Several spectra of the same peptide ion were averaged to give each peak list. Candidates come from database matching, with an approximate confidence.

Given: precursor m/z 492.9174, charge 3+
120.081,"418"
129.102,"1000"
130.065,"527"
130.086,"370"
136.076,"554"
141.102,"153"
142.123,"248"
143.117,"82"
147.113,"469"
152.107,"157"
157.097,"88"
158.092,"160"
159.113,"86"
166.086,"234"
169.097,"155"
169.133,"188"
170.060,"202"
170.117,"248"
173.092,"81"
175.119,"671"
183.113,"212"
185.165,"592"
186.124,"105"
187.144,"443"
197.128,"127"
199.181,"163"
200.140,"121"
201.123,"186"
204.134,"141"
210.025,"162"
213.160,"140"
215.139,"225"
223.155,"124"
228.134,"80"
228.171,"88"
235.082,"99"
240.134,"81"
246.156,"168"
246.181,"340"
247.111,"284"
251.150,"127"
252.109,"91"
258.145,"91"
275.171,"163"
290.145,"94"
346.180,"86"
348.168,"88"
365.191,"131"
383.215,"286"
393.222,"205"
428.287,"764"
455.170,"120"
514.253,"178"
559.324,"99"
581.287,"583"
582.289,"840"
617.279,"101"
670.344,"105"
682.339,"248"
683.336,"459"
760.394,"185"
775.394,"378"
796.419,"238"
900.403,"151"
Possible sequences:
- LNHLVDDK(+27.99)MHAR | 99%
Theoretical neutral mass: 1475.7303 Da | Share of listed intensity explained: 14% | Bond coverage: 8 of 11 | Order taken from the database: L1-N2, L4-V5
Fragment ions: 158.092: y1-17; 175.119: y1; 200.140: a2; 228.134: b2; 246.156: y2; 348.168: b3-17; 365.191: b3; 383.215: y3; 514.253: y4; 670.344: y5; 900.403: y7

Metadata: Taxonomy: Escherichia coli. Precursors were fragmented using HCD.